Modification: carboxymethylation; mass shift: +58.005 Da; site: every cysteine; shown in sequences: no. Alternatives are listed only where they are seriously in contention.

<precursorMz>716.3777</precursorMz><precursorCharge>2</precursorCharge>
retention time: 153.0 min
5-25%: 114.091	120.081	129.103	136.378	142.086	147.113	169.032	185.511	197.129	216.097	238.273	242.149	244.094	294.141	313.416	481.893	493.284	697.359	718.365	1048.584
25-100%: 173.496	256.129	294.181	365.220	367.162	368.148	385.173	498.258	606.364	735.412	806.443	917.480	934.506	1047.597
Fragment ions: 147.113 is y1+ | 294.181 is y2+ | 365.220 is y3+ | 493.284 is y4+ | 606.364 is y5+ | 735.412 is y6+ | 806.443 is y7+ | 934.506 is y8+ | 1047.597 is y9+ | 142.086 is b1+ | 256.129 is b2+ | 385.173 is b3+ | 498.258 is b4+ | 697.359 is b6+ | 129.103 is y1-H2O+ | 718.365 is y6-NH3+ | 917.480 is y8-NH3+ | 367.162 is b3-H2O+ | 368.148 is b3-NH3+ | 114.091 is a1+ | 216.097 is NE-CO internal | 242.149 is LQ internal | 244.094 is NE internal | 120.081 is immonium F
Possible sequences:
* [Formyl]-INELQAELQAFK, 85%
PTMs: formylation on the N-terminus
Chemical formula: C64H102N16O21
Calculated mass: 1430.7405 Da
Precursor error: +0.2 ppm
Bond coverage: 11 of 11
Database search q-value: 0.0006
Protein's organism: Homo sapiens
Measured neutral mass: 1430.741 Da

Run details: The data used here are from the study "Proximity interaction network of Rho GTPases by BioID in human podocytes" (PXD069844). The sample analysed here came from Homo sapiens. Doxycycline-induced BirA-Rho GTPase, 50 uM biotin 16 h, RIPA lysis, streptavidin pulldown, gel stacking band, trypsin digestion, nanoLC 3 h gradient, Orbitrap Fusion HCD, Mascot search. Conditions of this sample: material: immortalized podocytes, streptavidin pulldown. Proteolysis: trypsin. Mass spectrometer used: Orbitrap Fusion.